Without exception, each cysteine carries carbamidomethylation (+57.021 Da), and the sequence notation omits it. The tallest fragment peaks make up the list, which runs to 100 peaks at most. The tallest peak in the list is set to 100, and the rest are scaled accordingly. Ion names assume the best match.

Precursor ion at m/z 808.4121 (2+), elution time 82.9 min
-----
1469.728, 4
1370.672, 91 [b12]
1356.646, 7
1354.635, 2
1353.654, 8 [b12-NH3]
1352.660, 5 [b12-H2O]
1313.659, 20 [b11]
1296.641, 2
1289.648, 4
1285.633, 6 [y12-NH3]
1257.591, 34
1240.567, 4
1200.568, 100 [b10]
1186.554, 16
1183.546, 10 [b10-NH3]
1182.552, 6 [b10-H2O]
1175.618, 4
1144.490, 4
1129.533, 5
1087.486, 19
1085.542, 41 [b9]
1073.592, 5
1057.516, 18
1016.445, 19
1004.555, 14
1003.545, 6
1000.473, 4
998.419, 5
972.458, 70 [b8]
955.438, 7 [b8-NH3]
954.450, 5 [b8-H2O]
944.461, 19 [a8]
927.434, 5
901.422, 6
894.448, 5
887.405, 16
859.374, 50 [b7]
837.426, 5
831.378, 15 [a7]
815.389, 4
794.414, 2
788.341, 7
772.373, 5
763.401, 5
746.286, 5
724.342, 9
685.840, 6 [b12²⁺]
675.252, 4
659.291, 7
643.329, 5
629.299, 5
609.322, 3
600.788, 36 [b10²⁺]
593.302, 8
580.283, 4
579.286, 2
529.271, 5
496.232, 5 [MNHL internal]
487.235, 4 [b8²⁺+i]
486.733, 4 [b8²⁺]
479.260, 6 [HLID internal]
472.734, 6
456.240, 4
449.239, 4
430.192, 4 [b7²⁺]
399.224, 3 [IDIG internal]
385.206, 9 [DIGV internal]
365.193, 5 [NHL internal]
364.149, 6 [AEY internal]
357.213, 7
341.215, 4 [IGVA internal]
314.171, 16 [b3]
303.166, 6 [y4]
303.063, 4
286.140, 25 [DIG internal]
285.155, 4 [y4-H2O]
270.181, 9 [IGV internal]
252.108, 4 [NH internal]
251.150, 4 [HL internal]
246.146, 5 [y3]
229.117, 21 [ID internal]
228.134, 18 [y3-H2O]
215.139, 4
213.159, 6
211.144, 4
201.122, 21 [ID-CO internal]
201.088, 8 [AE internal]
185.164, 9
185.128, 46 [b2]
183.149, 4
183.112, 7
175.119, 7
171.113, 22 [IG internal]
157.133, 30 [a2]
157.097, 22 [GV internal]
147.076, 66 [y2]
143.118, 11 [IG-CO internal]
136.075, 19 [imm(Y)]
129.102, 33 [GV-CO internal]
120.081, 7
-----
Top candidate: IAEYMNHLIDIGVAG [99%]
Chemical formula: C72H114N18O22S
Share of listed intensity explained: 72%
Precursor neutral mass: 1614.810 Da

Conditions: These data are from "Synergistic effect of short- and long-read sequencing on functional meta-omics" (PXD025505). Recorded for this sample: organism: human gut metagenome; material: feces; clinical group: healthy; extract: protein fraction from sequential DNA/RNA/protein extraction, in-gel tryptic digest. The enzyme used for digestion was trypsin. Instrument used: Q Exactive HF.